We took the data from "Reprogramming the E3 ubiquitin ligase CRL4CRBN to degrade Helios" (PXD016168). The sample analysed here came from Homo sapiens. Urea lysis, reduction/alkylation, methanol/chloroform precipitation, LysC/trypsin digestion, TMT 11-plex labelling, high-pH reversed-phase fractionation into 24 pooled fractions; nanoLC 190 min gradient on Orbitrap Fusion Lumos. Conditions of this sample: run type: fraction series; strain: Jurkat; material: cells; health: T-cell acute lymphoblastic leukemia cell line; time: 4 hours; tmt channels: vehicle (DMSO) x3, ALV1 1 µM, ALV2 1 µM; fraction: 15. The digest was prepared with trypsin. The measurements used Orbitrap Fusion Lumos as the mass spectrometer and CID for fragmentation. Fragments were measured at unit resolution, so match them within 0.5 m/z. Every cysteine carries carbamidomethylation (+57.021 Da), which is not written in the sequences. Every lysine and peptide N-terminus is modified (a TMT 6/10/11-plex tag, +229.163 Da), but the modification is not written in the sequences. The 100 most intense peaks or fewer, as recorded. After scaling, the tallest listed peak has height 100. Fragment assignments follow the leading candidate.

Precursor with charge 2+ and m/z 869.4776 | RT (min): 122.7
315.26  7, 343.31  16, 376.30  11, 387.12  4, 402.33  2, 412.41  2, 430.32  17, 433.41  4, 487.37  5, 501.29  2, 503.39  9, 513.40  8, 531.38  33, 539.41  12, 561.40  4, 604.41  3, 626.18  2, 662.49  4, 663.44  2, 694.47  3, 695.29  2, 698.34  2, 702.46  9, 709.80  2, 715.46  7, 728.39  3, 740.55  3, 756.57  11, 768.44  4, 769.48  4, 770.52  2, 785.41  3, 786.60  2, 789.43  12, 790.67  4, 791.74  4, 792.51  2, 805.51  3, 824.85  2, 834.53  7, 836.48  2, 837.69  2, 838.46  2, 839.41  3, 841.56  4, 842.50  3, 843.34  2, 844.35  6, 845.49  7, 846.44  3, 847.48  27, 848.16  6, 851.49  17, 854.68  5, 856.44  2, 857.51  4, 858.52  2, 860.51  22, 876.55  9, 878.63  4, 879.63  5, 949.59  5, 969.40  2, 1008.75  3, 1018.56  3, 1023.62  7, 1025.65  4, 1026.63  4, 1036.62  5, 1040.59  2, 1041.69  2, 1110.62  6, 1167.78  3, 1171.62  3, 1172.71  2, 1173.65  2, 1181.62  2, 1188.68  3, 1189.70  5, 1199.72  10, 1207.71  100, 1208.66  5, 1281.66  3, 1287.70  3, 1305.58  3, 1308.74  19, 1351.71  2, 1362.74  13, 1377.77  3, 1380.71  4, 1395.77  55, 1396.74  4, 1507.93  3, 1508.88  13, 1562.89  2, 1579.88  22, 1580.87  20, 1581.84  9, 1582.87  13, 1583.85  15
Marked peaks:
m/z 376.30: y1 +K
m/z 539.41: y2 +Y
m/z 702.46: y3 +Y
m/z 789.43: y4 +S
m/z 876.55: y5 +S
m/z 1023.62: y6 +F
m/z 1110.62: y7 +S
m/z 1207.71: y8 +P
m/z 604.41: y8²⁺
m/z 1308.74: y9 +T
m/z 1395.77: y10 +S
m/z 343.31: b1 +I
m/z 430.32: b2 +S
m/z 531.38: b3 +T
m/z 715.46: b5 +PS
m/z 949.59: b7 +FS
m/z 1036.62: b8 +S
m/z 1199.72: b9 +Y
m/z 1362.74: b10 +Y
m/z 1189.70: y8-H2O
m/z 1377.77: y10-H2O
m/z 412.41: b2-H2O
m/z 513.40: b3-H2O
m/z 1018.56: b8-H2O
m/z 1181.62: b9-H2O
m/z 315.26: a1
m/z 402.33: a2
m/z 503.39: a3
m/z 834.53: a6
m/z 860.51: precursor-H2O²⁺
m/z 1208.66: y8 iso1
m/z 1396.74: y10 iso1
Likeliest peptide: ISTPSFSSYYK 99%
Modifications: only the fixed ones
Mass error: +0.9 ppm
Bonds covered: 10 of 10
From protein: DnaJ homolog subfamily C member 15 (DNAJC15, Q9Y5T4)
Position in protein: 75-85
Precursor neutral mass: 1736.941 Da
Residues the ladder does not order: none